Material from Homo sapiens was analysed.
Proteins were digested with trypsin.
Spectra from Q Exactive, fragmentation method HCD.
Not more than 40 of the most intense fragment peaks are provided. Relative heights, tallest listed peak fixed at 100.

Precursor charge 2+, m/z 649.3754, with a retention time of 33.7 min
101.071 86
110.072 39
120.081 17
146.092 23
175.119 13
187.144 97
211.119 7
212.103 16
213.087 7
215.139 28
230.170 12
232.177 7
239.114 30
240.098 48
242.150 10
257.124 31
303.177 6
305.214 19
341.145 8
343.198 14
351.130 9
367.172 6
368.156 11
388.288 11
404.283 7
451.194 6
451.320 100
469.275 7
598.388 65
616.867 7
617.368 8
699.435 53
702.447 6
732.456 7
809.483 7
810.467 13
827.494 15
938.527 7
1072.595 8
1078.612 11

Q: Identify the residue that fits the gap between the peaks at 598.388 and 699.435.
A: The observed gap, 101.047, agrees with the residue mass of threonine (T), 101.048.

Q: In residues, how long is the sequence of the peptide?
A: Number of residues: 8.

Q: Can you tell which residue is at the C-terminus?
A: Lysine [K].

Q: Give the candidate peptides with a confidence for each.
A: TLQQQTFK(+304.21) (0.99)

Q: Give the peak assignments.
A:
mz,ion
101.07,imm(Q)
120.08,imm(F)
187.14,a2
215.14,b2
242.15,internal-LQ
257.12,internal-QQ
305.21,intact tag
343.20,b3
451.32,y1
469.28,y5-H2O++
598.39,y2
699.44,y3
809.48,y4-H2O
810.47,y4-NH3
827.49,y4
938.53,y5-NH3

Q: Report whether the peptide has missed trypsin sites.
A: No missed cleavages.

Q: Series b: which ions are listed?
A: b2 and b3.

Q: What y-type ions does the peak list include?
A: y1, y2, y3 and y4.

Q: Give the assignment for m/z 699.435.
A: Ion: y3. m/z: 699.435. Corresponds to the last 3 residues (TFK), charge 1+.